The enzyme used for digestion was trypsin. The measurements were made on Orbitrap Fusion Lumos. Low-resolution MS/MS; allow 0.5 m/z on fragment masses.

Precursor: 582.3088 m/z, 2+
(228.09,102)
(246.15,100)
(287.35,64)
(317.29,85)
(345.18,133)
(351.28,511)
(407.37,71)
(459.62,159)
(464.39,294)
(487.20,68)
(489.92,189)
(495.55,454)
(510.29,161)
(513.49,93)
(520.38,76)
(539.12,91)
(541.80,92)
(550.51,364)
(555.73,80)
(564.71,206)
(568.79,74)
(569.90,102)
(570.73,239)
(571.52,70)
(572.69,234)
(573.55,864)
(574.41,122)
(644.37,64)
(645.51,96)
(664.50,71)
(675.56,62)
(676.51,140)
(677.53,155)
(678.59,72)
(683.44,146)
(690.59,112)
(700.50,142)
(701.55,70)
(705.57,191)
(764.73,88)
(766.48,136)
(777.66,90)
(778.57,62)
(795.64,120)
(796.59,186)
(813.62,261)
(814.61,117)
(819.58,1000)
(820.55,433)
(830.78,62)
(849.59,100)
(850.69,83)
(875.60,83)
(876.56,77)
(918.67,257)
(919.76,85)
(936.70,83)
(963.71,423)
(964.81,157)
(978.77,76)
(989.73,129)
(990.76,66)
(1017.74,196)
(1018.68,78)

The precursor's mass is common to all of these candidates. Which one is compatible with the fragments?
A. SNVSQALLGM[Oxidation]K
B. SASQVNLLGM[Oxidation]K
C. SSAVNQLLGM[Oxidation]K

SSAVNQLLGM[Oxidation]K, candidate C. Count the b and y ions that match: 6 for A, 9 for B and 14 for C.

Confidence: 99%
Fragment assignments: 351.28 -> y3+; 464.39 -> y4+; 705.57 -> y6+; 819.58 -> y7+; 918.67 -> y8+; 989.73 -> y9+; 495.55 -> y9++; 539.12 -> y10++; 246.15 -> b3+; 345.18 -> b4+; 700.50 -> b7+; 813.62 -> b8+; 1017.74 -> b10+; 683.44 -> b7-NH3+; 795.64 -> b8-H2O+; 796.59 -> b8-NH3+; 317.29 -> a4+; 573.55 -> precursor-H2O++; 701.55 -> b7+ isotope; 814.61 -> b8+ isotope; 820.55 -> y7+ isotope; 919.76 -> y8+ isotope; 990.76 -> y9+ isotope; 1018.68 -> b10+ isotope